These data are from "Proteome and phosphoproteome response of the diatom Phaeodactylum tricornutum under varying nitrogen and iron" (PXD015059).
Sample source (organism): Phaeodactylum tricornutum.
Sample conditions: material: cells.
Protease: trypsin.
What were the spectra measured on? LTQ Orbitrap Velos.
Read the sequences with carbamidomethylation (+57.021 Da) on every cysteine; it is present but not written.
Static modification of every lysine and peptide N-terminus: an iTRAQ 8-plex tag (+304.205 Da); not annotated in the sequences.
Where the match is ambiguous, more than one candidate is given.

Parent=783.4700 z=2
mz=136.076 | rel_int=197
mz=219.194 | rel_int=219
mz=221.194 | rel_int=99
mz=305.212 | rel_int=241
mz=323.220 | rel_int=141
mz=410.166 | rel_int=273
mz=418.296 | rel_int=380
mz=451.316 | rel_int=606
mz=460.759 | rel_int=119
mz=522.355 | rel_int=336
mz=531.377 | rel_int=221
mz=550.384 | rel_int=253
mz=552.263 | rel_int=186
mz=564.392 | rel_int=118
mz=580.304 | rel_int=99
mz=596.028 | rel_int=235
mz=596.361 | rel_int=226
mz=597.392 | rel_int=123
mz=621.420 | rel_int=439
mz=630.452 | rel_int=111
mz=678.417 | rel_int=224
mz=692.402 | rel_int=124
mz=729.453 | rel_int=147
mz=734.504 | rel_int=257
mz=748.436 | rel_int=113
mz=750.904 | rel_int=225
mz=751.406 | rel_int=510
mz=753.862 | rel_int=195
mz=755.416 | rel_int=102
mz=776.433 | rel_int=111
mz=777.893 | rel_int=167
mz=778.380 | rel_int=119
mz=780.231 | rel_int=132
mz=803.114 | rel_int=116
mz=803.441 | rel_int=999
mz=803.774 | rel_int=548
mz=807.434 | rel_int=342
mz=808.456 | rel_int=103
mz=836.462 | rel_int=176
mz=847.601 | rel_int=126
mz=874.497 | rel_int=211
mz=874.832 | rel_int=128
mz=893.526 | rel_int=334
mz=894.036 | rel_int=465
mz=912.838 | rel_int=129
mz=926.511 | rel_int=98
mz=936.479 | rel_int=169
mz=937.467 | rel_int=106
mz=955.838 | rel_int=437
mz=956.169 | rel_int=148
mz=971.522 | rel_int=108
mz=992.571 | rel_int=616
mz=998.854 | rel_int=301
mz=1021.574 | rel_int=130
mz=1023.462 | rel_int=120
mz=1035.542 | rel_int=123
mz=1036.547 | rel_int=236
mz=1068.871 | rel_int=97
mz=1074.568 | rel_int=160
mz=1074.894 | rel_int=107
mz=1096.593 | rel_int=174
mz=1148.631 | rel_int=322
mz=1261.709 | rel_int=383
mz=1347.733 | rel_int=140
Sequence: LLVEDLYQIR
Confidence in the match: 90%
Modified residues: only the fixed ones
Mass error: +7.8 ppm
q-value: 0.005
Source protein: DNA replication complex GINS protein PSF2 N-terminal domain-containing protein (PTTT1_LOCUS34672, A0A8J9X607)
Species: Phaeodactylum tricornutum
Observed mass: 1564.925 Da
Interpreted peaks: imm(Y) at 136.076, whole tag at 305.212, b1 at 418.296, b2 at 531.377, b3 at 630.452, y5 at 692.402, y6 at 807.434, y7 at 936.479, y8 at 1035.542, y9 at 1148.631, b8-NH3 at 1261.709